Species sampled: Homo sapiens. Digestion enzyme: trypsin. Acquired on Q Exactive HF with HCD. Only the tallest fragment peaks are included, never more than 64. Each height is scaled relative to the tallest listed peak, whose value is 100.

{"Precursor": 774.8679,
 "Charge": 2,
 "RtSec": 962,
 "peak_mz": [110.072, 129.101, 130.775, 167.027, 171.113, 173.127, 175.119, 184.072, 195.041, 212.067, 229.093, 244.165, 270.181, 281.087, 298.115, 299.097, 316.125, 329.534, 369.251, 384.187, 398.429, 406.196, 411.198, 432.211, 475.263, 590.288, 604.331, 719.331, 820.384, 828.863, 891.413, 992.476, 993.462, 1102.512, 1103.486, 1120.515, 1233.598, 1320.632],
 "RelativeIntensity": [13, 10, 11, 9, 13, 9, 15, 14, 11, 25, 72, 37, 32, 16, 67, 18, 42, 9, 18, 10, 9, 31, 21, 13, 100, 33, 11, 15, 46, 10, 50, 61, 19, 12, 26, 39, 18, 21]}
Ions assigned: 175.119 (y1) | 212.067 (b2-NH3) | 229.093 (b2) | 298.115 (b3-H2O) | 299.097 (b3-NH3) | 316.125 (b3) | 411.198 (b4-H2O) | 475.263 (y4) | 590.288 (y5) | 719.331 (y6) | 820.384 (y7) | 891.413 (y8) | 992.476 (y9) | 1102.512 (y10-H2O) | 1103.486 (y10-NH3) | 1120.515 (y10) | 1233.598 (y11) | 1320.632 (y12)
First choice: NNSLQTATEN(deam)TQAR, confident
Intensity explained: 69%
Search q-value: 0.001
Neutral mass: 1547.721 Da
Residues the ladder does not order: T11-A13